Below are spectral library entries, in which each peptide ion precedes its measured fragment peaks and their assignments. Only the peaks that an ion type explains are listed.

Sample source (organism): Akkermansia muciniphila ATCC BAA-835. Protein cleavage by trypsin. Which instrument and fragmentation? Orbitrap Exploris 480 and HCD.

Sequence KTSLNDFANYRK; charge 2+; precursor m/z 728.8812
101.107(9) "a1"
129.102(90) "y1-H2O"
147.113(6) "y1"
212.139(7) "b2-H2O"
230.150(10) "b2"
284.162(5) "internal-TSL-H2O"
299.172(20) "b3-H2O"
302.173(5) "internal-TSL"
303.215(5) "y2"
402.272(6) "a4"
430.263(7) "b4"
466.278(6) "y3"
527.286(8) "b5-NH3"
570.793(6) "y9²⁺"
580.320(9) "y4"
614.310(22) "y10²⁺"
642.312(5) "b6-NH3"
647.316(8) "b11-NH3²⁺"
651.356(18) "y5"
655.829(25) "b11²⁺"
659.336(18) "b6"
664.832(100) "y11²⁺"
798.426(47) "y6"
913.454(30) "y7"
1010.471(7) "y8-NH3"
1027.494(55) "y8"
1140.578(19) "y9"
1210.591(7) "y10-NH3"
1227.611(61) "y10"
1310.650(7) "b11"
1311.638(7) "y11-NH3"
1328.659(51) "y11"
Assignment confidence: confident, 99%

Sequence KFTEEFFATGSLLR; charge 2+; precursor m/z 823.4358
101.107(8) "a1"
102.055(5) "immonium E"
120.081(23) "immonium F"
175.119(33) "y1"
201.124(6) "internal-SL"
203.103(4) "internal-TE-CO"
221.129(4) "internal-FT-CO"
231.098(5) "internal-TE"
249.125(7) "internal-FT"
258.160(8) "b2-H2O"
259.093(4) "internal-EE"
259.144(6) "b2-NH3"
276.171(26) "b2"
359.208(5) "b3-H2O"
377.219(9) "b3"
506.266(8) "b4"
507.206(7) "internal-FTEE"
545.342(20) "y5"
607.307(8) "a5"
617.292(6) "b5-H2O"
618.278(4) "b5-NH3"
635.302(12) "b5"
646.389(26) "y6"
717.427(48) "y7"
754.384(8) "a6"
782.371(14) "b6"
864.496(67) "y8"
929.445(12) "b7"
1000.488(7) "b8"
1011.563(73) "y9"
1140.606(53) "y10"
1269.649(45) "y11"
1352.684(10) "y12-H2O"
1370.696(100) "y12"
1517.767(46) "y13"
Assignment confidence: confident, 99%

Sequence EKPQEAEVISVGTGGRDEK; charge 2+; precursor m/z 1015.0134
129.102(8) "y1-H2O"
226.119(8) "internal-PQ"
240.134(8) "b2-H2O"
258.144(2) "b2"
276.155(4) "y2"
355.160(9) "internal-PQE"
391.183(1) "y3"
426.198(5) "internal-PQEA"
483.257(3) "b4"
555.240(7) "internal-PQEAE"
594.286(2) "b5-H2O"
604.301(1) "y5"
612.298(5) "b5"
654.310(8) "internal-PQEAEV"
661.324(4) "y6"
665.327(2) "b6-H2O"
683.334(3) "b6"
762.375(3) "y7"
773.883(1) "y15²⁺"
794.367(2) "b7-H2O"
801.380(1) "y8-H2O"
802.371(1) "y8-NH3"
812.376(4) "b7"
819.395(20) "y8"
829.413(1) "y16-NH3²⁺"
837.921(1) "y16²⁺"
868.438(2) "b17-H2O²⁺"
868.931(5) "b17-NH3²⁺"
877.438(11) "b17²⁺"
877.939(13) "y17-NH3²⁺"
886.447(84) "y17²⁺"
886.945(100) "y17²⁺ M+1"
893.438(3) "b8-H2O"
911.446(5) "b8"
918.463(7) "y9"
933.454(1) "b18-NH3²⁺"
941.967(4) "b18²⁺"
942.462(6) "b18²⁺ M+1"
950.492(6) "y18²⁺"
987.484(1) "y10-H2O"
1005.496(26) "y10"
1006.010(42) "precursor-H2O²⁺"
1006.507(81) "precursor-NH3²⁺"
1024.531(5) "b9"
1093.540(1) "b10-H2O"
1111.572(2) "b10"
1118.581(16) "y11"
1192.621(2) "b11-H2O"
1210.637(2) "b11"
1217.647(10) "y12"
1346.689(8) "y13"
1417.730(8) "y14"
1546.770(5) "y15"
1771.891(4) "y17"
Assignment confidence: confident, 99%